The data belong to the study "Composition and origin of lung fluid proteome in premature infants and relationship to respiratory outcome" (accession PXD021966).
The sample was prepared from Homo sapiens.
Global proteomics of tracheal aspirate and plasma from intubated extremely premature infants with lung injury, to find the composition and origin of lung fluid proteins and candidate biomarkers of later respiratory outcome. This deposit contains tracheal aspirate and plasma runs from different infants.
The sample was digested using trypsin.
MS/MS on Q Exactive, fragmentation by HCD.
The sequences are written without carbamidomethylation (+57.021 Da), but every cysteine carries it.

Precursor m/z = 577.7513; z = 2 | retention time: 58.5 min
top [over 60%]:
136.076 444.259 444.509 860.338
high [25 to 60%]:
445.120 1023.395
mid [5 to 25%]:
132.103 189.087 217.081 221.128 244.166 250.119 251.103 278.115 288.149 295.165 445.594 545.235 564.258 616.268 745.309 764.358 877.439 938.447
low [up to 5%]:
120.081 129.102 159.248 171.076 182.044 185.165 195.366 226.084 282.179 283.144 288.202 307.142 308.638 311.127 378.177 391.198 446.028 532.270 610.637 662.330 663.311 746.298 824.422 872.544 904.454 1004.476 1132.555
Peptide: RMPCAEDYL [99%]
Modifications: only the fixed ones | Formula: C48H75N13O16S2 | Monoisotopic mass: 1153.4896 Da | Precursor mass error: -1.4 ppm | Backbone bonds with an ion: 6 of 8 | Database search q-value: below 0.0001 | Source protein: Albumin (ALB, P02768) | Protein positions: 469-477 | Organism: Homo sapiens | Measured neutral mass: 1153.488 Da | Termini: one end was not made by the enzyme | Order taken from the database: R1-M2, P3-C4
Fragment assignments: 132.10 y1 | 136.08 imm. Y | 288.15 b2 | 295.17 y2 | 308.64 b5^2+ | 545.24 b4 | 616.27 b5 | 745.31 b6 | 860.34 b7 | 1023.40 b8